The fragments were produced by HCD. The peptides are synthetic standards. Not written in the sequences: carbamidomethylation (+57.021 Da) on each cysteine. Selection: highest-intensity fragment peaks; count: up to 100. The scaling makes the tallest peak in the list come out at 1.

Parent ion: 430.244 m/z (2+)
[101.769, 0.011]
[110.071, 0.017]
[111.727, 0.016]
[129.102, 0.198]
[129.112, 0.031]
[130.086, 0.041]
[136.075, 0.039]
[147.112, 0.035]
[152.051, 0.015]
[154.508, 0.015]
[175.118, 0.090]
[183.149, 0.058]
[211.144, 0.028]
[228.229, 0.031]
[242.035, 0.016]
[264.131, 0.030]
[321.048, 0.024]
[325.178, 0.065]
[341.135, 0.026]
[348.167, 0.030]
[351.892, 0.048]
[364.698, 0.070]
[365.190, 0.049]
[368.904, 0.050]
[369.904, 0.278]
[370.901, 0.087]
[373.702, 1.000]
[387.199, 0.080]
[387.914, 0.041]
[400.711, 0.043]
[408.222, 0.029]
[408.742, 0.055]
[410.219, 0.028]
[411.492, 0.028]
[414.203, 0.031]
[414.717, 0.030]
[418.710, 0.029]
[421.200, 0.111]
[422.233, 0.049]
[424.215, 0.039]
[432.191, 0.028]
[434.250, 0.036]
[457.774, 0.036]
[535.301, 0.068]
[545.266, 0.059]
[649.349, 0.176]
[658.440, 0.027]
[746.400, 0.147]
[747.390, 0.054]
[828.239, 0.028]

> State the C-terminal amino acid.
Arginine, written R.

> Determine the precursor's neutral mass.
M = (m/z − 1.00728) × 2 = 858.473 Da.

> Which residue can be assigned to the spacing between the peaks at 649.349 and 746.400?
Difference 97.051, in line with proline (P) (residue mass 97.053).

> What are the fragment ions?
- imm R, 129.11
- y_1, 175.12
- a_2, 183.15
- b_2, 211.14
- y_5^2, 325.18
- y_6-H2O^2, 364.70
- y_6-NH3^2, 365.19
- y_6^2, 373.70
- b_4-H2O, 408.22
- y_3, 434.25
- y_4, 535.30
- y_5, 649.35
- y_6, 746.40

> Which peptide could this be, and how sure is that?
1) LPNTKMR [near certain, 98%]

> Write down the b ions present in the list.
b2.